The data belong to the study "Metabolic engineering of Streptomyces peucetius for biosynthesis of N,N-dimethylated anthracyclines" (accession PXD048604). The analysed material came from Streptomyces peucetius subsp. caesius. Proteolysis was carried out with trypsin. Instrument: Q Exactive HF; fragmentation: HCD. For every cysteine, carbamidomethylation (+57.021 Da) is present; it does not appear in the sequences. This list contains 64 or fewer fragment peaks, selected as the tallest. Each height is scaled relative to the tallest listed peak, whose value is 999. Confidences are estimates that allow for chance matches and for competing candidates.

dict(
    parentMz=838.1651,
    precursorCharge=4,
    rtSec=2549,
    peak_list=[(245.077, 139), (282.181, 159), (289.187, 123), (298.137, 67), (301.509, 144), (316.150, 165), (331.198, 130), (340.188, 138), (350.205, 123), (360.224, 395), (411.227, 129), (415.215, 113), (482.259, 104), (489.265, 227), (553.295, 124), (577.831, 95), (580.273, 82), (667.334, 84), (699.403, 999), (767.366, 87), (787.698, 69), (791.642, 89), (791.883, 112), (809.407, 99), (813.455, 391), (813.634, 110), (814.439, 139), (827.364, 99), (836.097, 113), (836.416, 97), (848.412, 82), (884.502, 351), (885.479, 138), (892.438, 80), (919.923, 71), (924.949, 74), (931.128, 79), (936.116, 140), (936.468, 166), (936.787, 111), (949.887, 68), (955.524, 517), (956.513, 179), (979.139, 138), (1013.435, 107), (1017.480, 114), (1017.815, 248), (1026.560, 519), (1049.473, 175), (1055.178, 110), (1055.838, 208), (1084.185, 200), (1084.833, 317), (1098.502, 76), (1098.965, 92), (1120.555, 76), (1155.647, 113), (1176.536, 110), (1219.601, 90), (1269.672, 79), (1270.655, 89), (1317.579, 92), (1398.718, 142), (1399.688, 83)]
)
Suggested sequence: VSLDENADFRQPEHEALEDKAAANPLEAAAK
Confidence: 99%
Modified residues: none; Chemical formula: C143H225N41O52; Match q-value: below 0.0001; From protein: Succinate--CoA ligase [ADP-forming] subunit beta (sucC, A0ABY6IA98)
Fragment matches: 699.403 -> y7+, 1026.560 -> y11+, 955.524 -> y10+, 360.224 -> y4+, 813.455 -> y8+, 1017.815 -> y28+++ M+1, 489.265 -> y5+, 1084.185 -> y30+++, 316.150 -> internal SLD, 282.181 -> b3-H2O+, 1398.718 -> y14+, 936.116 -> y26+++, 245.077 -> internal DE, 979.139 -> y27+++, 340.188 -> internal PLE, 411.227 -> internal PLEA, 553.295 -> internal PLEAAA, 350.205 -> y7++, 289.187 -> y3+, 1017.480 -> y28+++, 415.215 -> b4+, 836.097 -> y23+++, 1055.178 -> y29+++, 482.259 -> internal PLEAA, 577.831 -> y12++, 791.642 -> y29++++, 1269.672 -> y13+, 1098.502 -> b19++, 919.923 -> b16++